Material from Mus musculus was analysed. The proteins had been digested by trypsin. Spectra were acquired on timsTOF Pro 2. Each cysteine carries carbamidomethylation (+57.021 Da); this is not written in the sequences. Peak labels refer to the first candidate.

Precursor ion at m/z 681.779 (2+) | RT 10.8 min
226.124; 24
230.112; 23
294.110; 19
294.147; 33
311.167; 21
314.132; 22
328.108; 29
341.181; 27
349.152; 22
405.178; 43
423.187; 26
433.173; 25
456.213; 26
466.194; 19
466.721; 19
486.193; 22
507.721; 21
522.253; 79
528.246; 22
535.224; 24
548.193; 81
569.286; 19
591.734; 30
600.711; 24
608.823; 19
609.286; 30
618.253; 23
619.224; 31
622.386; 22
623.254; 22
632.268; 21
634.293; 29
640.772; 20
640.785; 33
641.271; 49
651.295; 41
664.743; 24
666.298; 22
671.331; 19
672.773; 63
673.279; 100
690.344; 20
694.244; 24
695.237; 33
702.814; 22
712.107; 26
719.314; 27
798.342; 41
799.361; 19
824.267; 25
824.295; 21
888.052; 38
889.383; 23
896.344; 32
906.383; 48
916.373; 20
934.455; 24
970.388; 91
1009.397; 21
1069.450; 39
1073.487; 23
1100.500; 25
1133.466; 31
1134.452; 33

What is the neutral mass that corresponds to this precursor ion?
1361.543 Da, obtained as 2 × (m/z − 1.00728).

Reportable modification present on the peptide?
Yes. To report: oxidation on M6 and oxidation on M10.

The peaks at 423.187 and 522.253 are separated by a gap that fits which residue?
With a residue mass of 99.068, valine (V) matches the gap of 99.066.

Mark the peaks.
y2 +M(+15.99)K 294.15
y3 +E 423.19
y4 +V 522.25
y5 +E 651.30
y6 +M(+15.99) 798.34
y8 +GD 970.39
y9 +Y 1133.47
b2 +QT 230.11
y3-H2O 405.18
y7-NH3 896.34
y8-CH4SO 906.38
y9-CH4SO 1069.45
b4-NH3 433.17
b5-NH3 548.19
b6-H2O 694.24
b6-NH3 695.24
b7-NH3 824.27
precursor-H2O²⁺ 672.77
precursor-NH3²⁺ 673.28

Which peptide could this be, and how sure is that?
QTYGDM(+15.99)EVEM(+15.99)K - very strong, 99%

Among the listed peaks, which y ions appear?
y2, y3, y4, y5, y6, y8 and y9.